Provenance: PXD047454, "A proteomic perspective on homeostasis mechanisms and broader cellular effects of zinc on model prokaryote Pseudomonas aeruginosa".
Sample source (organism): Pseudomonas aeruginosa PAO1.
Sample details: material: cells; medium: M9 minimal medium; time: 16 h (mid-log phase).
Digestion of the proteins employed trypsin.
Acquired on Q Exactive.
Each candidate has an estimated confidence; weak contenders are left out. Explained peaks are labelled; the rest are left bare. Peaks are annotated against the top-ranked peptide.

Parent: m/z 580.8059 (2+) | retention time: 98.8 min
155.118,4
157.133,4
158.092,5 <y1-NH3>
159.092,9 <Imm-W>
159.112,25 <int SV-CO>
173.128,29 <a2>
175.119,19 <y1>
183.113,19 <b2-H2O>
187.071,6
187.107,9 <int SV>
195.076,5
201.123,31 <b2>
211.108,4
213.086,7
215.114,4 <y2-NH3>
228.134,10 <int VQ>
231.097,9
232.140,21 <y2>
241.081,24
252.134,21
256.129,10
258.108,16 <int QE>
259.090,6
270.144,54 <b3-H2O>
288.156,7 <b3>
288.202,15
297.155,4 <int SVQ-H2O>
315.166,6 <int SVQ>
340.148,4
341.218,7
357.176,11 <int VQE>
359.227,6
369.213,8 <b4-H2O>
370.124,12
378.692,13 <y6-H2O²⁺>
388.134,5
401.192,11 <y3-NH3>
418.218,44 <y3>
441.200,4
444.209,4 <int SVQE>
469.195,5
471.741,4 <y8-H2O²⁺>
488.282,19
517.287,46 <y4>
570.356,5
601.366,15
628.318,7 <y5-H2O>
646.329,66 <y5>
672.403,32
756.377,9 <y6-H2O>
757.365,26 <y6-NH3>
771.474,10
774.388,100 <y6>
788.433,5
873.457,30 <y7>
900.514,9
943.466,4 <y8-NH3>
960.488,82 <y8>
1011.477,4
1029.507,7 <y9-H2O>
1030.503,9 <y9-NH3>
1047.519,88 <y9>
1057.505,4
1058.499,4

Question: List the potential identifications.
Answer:
1) ISSVQEVWGR: near certain, 99%

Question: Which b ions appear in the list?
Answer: b2 and b3.

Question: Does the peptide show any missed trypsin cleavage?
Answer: No site was missed.